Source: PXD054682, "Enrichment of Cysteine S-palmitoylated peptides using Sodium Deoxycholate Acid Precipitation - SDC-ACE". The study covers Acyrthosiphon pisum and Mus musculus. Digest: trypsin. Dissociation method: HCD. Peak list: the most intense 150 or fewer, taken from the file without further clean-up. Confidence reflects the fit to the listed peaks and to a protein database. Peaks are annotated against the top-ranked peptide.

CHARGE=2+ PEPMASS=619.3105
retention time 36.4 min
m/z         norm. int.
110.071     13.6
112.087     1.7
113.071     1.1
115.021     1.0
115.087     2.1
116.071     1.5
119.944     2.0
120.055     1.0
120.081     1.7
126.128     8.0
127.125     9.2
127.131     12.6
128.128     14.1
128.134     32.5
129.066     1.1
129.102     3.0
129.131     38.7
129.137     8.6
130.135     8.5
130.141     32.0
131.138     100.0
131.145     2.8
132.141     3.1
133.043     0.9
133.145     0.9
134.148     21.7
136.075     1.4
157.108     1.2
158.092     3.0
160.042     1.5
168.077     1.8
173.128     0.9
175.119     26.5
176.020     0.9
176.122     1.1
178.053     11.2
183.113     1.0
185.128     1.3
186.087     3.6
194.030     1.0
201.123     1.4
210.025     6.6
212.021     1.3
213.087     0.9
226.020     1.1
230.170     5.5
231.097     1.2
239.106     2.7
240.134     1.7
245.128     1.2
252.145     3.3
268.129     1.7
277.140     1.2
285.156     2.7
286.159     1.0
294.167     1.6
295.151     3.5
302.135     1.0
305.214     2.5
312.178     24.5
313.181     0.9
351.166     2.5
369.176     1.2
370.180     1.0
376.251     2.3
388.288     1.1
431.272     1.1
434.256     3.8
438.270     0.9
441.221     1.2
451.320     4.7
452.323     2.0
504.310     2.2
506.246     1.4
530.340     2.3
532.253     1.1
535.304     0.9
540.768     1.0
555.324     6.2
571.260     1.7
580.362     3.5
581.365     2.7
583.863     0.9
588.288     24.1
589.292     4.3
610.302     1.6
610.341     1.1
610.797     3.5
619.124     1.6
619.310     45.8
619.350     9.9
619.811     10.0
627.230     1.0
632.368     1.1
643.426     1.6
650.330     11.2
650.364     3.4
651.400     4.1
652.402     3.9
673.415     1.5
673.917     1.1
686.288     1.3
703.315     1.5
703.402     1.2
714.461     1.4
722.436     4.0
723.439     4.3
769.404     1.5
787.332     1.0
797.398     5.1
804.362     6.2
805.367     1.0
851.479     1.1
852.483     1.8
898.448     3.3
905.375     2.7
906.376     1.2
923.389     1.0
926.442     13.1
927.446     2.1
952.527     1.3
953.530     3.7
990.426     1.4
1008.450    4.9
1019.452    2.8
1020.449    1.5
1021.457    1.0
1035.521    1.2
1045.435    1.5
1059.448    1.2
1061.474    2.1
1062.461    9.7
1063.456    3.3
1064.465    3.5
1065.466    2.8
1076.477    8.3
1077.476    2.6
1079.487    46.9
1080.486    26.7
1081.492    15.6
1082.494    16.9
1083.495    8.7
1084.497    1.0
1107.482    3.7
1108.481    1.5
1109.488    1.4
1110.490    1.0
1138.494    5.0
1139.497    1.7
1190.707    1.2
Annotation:
y1	175.119
y2	312.178
y3	441.221
y4	588.288
y5	703.315
y6	804.362
b1	434.256
b2	535.304
b3	650.330
b4	797.398
b5	926.442
b6 2+	532.253
y1-H2O	157.108
y1-NH3	158.092
y2-H2O	294.167
y2-NH3	295.151
y4-NH3	571.260
y5-NH3	686.288
y6-NH3	787.332
a4	769.404
a5	898.448
precursor-H2O 2+	610.302
precursor-NH3 2+	610.797
precursor 2+	619.310
imm(H)	110.071
imm(R-NH3)	112.087
imm(F)	120.081
cleaved tag	305.214
reporter ion	126.128
reporter ion	127.125
reporter ion	127.131
reporter ion	128.128
reporter ion	128.134
reporter ion	129.131
reporter ion	129.137
reporter ion	130.135
reporter ion	130.141
reporter ion	131.138
reporter ion	131.145
reporter ion	132.141
reporter ion	133.145
reporter ion	134.148
y1 M+1	176.122
y2 M+1	313.181
y4 M+1	589.292
precursor 2+ M+1	619.811
y6 M+1	805.367
b5 M+1	927.446
Possible sequences:
* (tmtpro)-ETDFEHR (confidence 99%)
Modifications: a TMTpro tag on the N-terminus
Chemical formula: C47[13C]7H81N13[15N]2O18
Calculated monoisotopic mass: 1236.6060 Da
Error: +0.4 ppm
Intensity explained: 60%
Cleavages seen: 6 of 6
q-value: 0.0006
Protein: ATP-dependent 6-phosphofructokinase, liver type (Pfkl, P12382)
Species: Mus musculus
Observed mass: 1236.606 Da